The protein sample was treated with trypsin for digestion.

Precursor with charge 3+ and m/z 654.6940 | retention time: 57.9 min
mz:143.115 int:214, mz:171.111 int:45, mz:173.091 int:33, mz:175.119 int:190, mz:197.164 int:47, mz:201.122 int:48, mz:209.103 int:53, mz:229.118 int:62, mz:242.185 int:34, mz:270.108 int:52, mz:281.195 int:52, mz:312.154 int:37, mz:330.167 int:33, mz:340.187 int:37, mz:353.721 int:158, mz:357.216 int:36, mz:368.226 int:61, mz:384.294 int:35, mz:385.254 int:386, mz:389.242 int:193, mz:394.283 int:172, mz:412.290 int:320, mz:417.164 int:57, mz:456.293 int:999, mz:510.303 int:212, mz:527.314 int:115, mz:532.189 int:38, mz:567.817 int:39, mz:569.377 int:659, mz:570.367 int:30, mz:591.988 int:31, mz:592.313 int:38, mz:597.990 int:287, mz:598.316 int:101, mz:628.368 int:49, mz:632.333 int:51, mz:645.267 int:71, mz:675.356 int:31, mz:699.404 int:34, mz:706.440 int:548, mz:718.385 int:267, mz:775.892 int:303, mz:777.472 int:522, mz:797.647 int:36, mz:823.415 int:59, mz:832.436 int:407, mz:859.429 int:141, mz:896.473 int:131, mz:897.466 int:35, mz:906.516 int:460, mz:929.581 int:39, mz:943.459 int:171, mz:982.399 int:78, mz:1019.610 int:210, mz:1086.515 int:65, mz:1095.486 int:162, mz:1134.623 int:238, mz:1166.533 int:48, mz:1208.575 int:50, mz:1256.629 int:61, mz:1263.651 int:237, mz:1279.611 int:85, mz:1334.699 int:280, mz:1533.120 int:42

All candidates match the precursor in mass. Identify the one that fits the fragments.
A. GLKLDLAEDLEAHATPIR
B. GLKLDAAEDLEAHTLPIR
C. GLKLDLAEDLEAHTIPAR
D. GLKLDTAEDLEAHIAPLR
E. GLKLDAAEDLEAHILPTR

Candidate D: GLKLDTAEDLEAHIAPLR.

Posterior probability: 0.99
Fragment ions: 456.29 y4+, 569.38 y5+, 706.44 y6+, 777.47 y7+, 906.52 y8+, 832.44 y15++, 385.25 y3+, 412.29 b4+, 775.89 y14++, 597.99 y16+++, 1334.70 y12+, 718.39 y13++, 1134.62 y10+, 1263.65 y11+, 143.12 a2+, 510.30 y9++, 1019.61 y9+, 389.24 y7++, 175.12 y1+, 394.28 b4-H2O+, 943.46 b9+, 353.72 y6++, 896.47 y16++, 527.31 b5+, 229.12 internal LD, 368.23 y3-NH3+, 1256.63 b12+, 823.42 y15-H2O++, 417.16 internal DTAE, 209.10 internal AH, 281.20 b3-H2O+, 632.33 y11++, 628.37 b6+, 201.12 internal LD-CO, 171.11 b2+, 567.82 y10++, 312.15 internal LDT-H2O, 384.29 a4+, 699.40 b7+, 242.19 internal LK, 173.09 internal TA, 330.17 internal LDT